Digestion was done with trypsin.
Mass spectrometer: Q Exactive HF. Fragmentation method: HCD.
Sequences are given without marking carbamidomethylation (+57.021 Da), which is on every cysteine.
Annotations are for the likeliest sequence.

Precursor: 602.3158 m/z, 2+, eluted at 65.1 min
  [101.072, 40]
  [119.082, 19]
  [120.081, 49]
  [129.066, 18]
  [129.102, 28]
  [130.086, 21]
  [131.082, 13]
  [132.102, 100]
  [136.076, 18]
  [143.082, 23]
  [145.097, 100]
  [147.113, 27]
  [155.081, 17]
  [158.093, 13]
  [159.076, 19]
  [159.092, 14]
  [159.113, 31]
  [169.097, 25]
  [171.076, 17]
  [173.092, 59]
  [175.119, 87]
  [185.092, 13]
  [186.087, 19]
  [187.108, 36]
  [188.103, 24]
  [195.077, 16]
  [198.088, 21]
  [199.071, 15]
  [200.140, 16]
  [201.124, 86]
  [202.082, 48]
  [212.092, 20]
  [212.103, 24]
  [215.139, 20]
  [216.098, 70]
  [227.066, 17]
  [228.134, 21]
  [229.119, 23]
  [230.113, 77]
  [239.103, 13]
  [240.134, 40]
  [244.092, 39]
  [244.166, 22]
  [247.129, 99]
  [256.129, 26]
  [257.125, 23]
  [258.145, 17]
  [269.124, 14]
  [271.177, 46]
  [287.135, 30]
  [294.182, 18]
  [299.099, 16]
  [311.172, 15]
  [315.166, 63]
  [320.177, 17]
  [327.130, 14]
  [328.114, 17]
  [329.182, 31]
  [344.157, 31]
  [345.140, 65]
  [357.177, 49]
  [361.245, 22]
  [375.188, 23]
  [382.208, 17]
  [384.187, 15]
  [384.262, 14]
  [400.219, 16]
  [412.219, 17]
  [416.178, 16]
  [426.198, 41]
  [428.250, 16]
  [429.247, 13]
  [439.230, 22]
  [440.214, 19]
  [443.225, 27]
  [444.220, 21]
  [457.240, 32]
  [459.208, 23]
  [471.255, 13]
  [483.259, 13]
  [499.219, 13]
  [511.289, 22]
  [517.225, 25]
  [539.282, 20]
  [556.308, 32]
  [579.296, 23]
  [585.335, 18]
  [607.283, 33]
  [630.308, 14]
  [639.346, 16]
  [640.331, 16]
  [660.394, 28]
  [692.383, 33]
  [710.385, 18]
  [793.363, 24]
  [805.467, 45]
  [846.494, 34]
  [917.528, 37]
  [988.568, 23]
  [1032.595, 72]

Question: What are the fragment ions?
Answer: {"132.102": "y1 +I", "247.129": "y2 +D", "375.188": "y3 +Q", "187.108": "b2 +VS", "258.145": "b3 +A", "329.182": "b4 +A", "443.225": "b5 +N", "556.308": "b6 +I", "229.119": "y2-H2O", "357.177": "y3-H2O", "459.208": "y4-NH3", "630.308": "y6-H2O", "169.097": "b2-H2O", "240.134": "b3-H2O", "311.172": "b4-H2O", "426.198": "b5-NH3", "539.282": "b6-NH3", "639.346": "b7-H2O", "640.331": "b7-NH3", "710.385": "b8-H2O", "159.113": "a2", "257.125": "AAN internal", "327.130": "TQD-H2O internal", "344.157": "SAAN internal", "345.140": "TQD internal", "416.178": "ATQD internal", "101.072": "imm Q"}

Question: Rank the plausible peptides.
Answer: VSAANITATQDI
Assignment confidence: 99%
Could also be: none close
Likely co-fragmented peptide: TAGGLLLTETTK [z=2] - y1 147.113, b2 173.092, b3 230.113, b4 287.135, b5 400.219, y5 579.296, y6 692.383, y7 805.467, y10 1032.595